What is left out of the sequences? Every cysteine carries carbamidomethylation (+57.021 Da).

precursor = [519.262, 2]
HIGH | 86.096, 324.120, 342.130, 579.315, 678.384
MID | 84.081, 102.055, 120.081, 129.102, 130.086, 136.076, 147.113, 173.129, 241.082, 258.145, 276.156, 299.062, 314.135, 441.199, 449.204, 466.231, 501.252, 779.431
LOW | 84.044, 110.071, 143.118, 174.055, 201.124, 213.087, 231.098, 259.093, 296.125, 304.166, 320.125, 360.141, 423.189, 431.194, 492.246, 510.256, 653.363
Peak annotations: no assignments
Possible identities: not identified

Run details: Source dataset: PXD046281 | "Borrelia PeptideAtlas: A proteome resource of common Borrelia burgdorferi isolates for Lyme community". The sample was prepared from Borreliella burgdorferi. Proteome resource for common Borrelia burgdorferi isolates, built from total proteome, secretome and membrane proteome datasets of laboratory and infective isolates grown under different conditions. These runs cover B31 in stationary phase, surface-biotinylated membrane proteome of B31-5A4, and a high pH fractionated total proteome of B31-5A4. Experimental condition: run type: fraction series; strain: B31-5A4; extract: total proteome, high pH reversed-phase fractionation; fraction: fraction 8.